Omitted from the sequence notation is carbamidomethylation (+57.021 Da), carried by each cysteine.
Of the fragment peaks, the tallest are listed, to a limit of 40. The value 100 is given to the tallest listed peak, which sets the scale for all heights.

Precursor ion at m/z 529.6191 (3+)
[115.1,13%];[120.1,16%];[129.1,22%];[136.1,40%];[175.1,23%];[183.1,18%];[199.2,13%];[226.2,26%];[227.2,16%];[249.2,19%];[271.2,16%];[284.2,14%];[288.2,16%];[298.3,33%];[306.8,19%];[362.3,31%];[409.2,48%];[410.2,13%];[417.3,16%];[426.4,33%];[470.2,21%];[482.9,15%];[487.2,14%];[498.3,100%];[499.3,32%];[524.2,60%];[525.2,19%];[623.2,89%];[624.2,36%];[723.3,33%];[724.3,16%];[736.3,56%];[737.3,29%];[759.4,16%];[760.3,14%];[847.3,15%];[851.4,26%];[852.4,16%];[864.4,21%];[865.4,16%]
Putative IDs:
1. MRPLPQQLVDYAR, probability 0.99
Mods: none; Share of listed intensity explained: 75%; Bonds covered: 9 of 12; From protein: Exosome complex component 10 homolog (Rrp6, Q9VFF3); Location: 409-421; Protein's organism: Drosophila melanogaster; Observed mass: 1585.835 Da; Residues the ladder does not order: M1-R2, P3-L4, Y11-A12
Identified fragments:
- Imm-Y, 136.1
- y1, 175.1
- b2, 288.2
- b5++, 298.3
- b6++, 362.3
- y3, 409.2
- y3 isotope, 410.2
- b7-H2O++, 417.3
- b7++, 426.4
- a4, 470.2
- b8++, 482.9
- b4, 498.3
- b4 isotope, 499.3
- y4, 524.2
- y4 isotope, 525.2
- y5, 623.2
- y5 isotope, 624.2
- b6, 723.3
- b6 isotope, 724.3
- y6, 736.3
- y6 isotope, 737.3
- b7, 851.4
- b7 isotope, 852.4
- y7, 864.4

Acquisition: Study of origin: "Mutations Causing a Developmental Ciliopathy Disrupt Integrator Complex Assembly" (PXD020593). The study's record names Drosophila melanogaster and Homo sapiens. The protease used was trypsin. Acquired on Orbitrap Fusion. Expect fragment mass errors of up to 0.5 m/z.